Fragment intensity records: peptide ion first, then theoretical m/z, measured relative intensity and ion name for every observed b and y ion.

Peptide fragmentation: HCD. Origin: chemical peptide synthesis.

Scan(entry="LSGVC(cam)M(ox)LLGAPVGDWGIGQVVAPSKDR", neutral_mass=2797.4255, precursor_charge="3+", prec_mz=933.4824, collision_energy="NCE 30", peak_list=[(175.119, 33, "y1"), (201.123, 11, "b2"), (258.145, 12, "b3"), (290.146, 5, "y2"), (301.666, 5, "y5(2+)"), (337.185, 6, "y6(2+)"), (357.213, 6, "b4"), (418.241, 4, "y3"), (436.253, 6, "y8(2+)"), (505.273, 5, "y4"), (517.244, 3, "b5"), (528.793, 11, "y10(2+)"), (602.326, 100, "y5"), (613.846, 4, "y12(2+)"), (664.279, 16, "b6"), (673.363, 89, "y6"), (706.886, 17, "y13(2+)"), (764.399, 4, "y14(2+)"), (772.431, 86, "y7"), (777.363, 22, "b7"), (792.910, 16, "y15(2+)"), (842.444, 4, "y16(2+)"), (871.500, 37, "y8"), (890.447, 12, "b8"), (890.971, 80, "y17(2+)"), (926.489, 11, "y18(2+)"), (947.469, 7, "b9"), (955.000, 40, "y19(2+)"), (999.558, 20, "y9"), (1011.542, 26, "y20(2+)"), (1018.506, 22, "b10"), (1056.580, 95, "y10"), (1068.084, 10, "y21(2+)"), (1141.602, 6, "y22(2+)"), (1169.664, 13, "y11"), (1214.627, 4, "b12"), (1221.617, 7, "y23(2+)"), (1226.685, 39, "y12"), (1386.676, 5, "b14"), (1412.765, 20, "y13"), (1527.791, 4, "y14"), (1584.813, 11, "y15"), (1780.934, 11, "y17"), (1908.993, 3, "y19")])

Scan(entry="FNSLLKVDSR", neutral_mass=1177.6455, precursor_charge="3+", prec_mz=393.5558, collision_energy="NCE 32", peak_list=[(175.119, 51, "y1"), (262.119, 13, "b2"), (262.151, 100, "y2"), (302.674, 13, "y5(2+)"), (349.151, 3, "b3"), (359.216, 14, "y6(2+)"), (377.178, 27, "y3"), (415.758, 7, "y7(2+)"), (459.274, 12, "y8(2+)"), (476.246, 63, "y4"), (516.296, 9, "y9(2+)"), (604.341, 65, "y5"), (717.425, 45, "y6"), (830.509, 7, "y7"), (917.541, 2, "y8")])

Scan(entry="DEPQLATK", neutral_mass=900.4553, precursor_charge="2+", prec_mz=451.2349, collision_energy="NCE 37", peak_list=[(147.113, 77, "y1"), (245.077, 32, "b2"), (248.160, 32, "y2"), (319.198, 39, "y3"), (329.200, 73, "y6(2+)"), (432.282, 55, "y4"), (560.340, 33, "y5"), (657.393, 100, "y6")])

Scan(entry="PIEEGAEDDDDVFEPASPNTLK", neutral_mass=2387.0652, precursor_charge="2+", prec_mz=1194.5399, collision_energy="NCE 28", peak_list=[(147.113, 2, "y1"), (211.144, 12, "b2"), (340.187, 16, "b3"), (361.245, 4, "y3"), (469.229, 14, "b4"), (526.251, 5, "b5"), (572.340, 35, "y5"), (597.288, 9, "b6"), (659.372, 17, "y6"), (726.330, 9, "b7"), (730.409, 2, "y7"), (827.462, 100, "y8"), (841.357, 9, "b8"), (1071.411, 5, "b10"), (1089.471, 2, "y20(2+)"), (1103.573, 25, "y10"), (1186.438, 11, "b11"), (1202.642, 8, "y11"), (1285.507, 7, "b12"), (1317.668, 6, "y12"), (1432.575, 5, "b13"), (1547.722, 5, "y14"), (1561.618, 12, "b14"), (1662.749, 6, "y15"), (1791.792, 4, "y16"), (1919.850, 3, "y18")])

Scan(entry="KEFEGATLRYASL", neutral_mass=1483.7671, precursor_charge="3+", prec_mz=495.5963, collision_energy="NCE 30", peak_list=[(132.102, 100, "y1"), (219.134, 52, "y2"), (258.145, 6, "b2"), (267.632, 1, "b4(2+)"), (290.171, 1, "y3"), (296.142, 1, "b5(2+)"), (331.661, 1, "b6(2+)"), (361.713, 1, "y6(2+)"), (382.185, 4, "b7(2+)"), (405.213, 5, "b3"), (412.237, 3, "y7(2+)"), (516.777, 21, "b9(2+)"), (534.256, 5, "b4"), (591.277, 17, "b5"), (598.309, 16, "b10(2+)"), (609.336, 20, "y5"), (633.828, 58, "b11(2+)"), (662.314, 20, "b6"), (677.344, 79, "b12(2+)"), (722.420, 22, "y6"), (763.362, 7, "b7"), (823.467, 16, "y7"), (876.446, 2, "b8")])

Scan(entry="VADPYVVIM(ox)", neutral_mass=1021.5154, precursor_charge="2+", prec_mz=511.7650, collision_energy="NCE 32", peak_list=[(166.053, 100, "y1"), (171.113, 10, "b2"), (279.137, 44, "y2"), (286.140, 8, "b3"), (378.206, 7, "y3"), (546.256, 14, "b5"), (645.324, 28, "b6"), (737.390, 3, "y6"), (744.393, 12, "b7"), (857.477, 2, "b8")])